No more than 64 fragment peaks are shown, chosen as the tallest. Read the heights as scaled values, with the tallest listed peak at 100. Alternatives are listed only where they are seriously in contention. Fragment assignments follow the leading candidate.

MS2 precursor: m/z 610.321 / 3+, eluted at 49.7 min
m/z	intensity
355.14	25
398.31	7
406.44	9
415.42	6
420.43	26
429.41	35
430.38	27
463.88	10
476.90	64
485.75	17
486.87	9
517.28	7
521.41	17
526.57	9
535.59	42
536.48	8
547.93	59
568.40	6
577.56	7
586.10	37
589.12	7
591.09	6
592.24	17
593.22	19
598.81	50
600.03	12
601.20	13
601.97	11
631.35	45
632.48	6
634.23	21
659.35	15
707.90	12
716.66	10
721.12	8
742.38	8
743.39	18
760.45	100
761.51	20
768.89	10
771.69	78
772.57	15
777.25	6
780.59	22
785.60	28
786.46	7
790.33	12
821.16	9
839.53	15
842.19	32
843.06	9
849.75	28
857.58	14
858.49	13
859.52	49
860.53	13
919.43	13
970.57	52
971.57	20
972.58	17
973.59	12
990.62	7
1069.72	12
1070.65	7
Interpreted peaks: y(4) = 517.28, y(5) +N = 631.35, y(6) +E = 760.45, y(7) +V = 859.52, y(10) 2+ +PTL = 586.10, y(12) 2+ +NM(ox) = 716.66, y(14) 2+ +GA = 780.59, b(5) = 398.31, b(9) = 857.58, b(9) 2+ = 429.41, b(10) +L = 970.57, b(10) 2+ = 485.75, b(11) +V = 1069.72, b(11) 2+ = 535.59, b(14) 2+ +ENQ = 721.12, b(15) 2+ +E = 785.60, b(16) 2+ +L = 842.19, y(6)-H2O = 742.38, y(15)-H2O 2+ = 821.16, b(9)-H2O 2+ = 420.43, b(10)-H2O 2+ = 476.90, b(11)-H2O 2+ = 526.57, b(12)-H2O 2+ = 591.09, b(7) or y(11) 2+ = 659.35, y(5) isotope = 632.48, y(6) isotope = 761.51, y(7) isotope = 860.53, b(10) isotope = 971.57, b(11) isotope = 1070.65
Top candidate: LGVGANM(ox)PTLVENQELK (almost certain, 99%)
PTMs: oxidation on M7 | Molecular formula: C78H133N21O27S | Matched intensity: 54% | Backbone bonds with an ion: 11 of 16 | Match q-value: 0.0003 | Observed mass: 1827.941 Da | Residues the ladder does not order: L1-V3, G4-A5, N6-M7, P8-T9

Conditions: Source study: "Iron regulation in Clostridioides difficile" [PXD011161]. Taxonomy: Clostridioides difficile 050-P50-2011. Recorded for this sample: material: cells (cytoplasmic proteome); genotype: wild type; treatment: high iron; dose: 15 µM iron; time: exponential growth phase; medium: Clostridium difficile minimal medium (CDMM). Peptides were generated by digestion with trypsin. These are CID spectra acquired on LTQ Orbitrap Elite. Fragments were measured at unit resolution, so match them within 0.5 m/z.